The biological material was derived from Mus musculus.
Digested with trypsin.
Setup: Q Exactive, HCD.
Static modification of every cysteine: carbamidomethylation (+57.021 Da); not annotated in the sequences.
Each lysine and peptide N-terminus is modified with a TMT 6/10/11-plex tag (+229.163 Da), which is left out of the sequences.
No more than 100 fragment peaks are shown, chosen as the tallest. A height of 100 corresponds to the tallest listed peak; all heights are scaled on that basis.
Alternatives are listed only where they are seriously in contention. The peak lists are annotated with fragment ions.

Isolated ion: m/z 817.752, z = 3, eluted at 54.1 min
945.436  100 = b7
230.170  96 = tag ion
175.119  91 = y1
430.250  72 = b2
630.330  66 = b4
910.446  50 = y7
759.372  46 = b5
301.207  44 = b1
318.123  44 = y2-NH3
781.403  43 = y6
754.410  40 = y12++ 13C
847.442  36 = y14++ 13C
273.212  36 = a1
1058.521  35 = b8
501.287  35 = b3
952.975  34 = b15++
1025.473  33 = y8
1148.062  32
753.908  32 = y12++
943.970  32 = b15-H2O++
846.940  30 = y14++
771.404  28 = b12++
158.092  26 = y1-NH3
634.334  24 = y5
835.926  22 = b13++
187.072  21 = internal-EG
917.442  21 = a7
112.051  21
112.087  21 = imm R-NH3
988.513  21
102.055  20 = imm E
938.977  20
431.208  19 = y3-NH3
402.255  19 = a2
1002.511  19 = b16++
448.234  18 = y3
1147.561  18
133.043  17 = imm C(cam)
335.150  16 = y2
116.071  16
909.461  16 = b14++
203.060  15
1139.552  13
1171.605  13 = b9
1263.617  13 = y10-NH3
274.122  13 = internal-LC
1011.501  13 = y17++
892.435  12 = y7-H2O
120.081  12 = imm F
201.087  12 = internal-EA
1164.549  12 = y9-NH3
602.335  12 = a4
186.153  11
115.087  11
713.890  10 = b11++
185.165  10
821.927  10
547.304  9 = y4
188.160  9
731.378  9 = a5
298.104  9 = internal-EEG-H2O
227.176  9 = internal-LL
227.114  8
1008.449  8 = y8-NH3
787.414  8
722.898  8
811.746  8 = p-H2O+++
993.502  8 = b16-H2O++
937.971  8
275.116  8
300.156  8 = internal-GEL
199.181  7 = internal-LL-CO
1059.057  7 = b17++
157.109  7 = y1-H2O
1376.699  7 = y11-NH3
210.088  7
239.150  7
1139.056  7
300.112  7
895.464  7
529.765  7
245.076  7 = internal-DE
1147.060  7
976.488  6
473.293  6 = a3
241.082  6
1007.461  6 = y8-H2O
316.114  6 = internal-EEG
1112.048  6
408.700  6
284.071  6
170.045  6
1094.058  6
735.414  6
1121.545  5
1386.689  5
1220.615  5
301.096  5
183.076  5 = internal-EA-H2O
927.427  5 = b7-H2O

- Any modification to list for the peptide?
  Nope.

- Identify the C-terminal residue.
  R, arginine.

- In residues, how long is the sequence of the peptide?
  19 residues in total.

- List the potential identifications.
  * AEAEEGELLVRDEFSVLCR, very strong

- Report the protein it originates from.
  Ryanodine receptor 1 (Ryr1, E9PZQ0), residues 3386 to 3404.

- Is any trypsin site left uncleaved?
  Uncut after R11; total 1.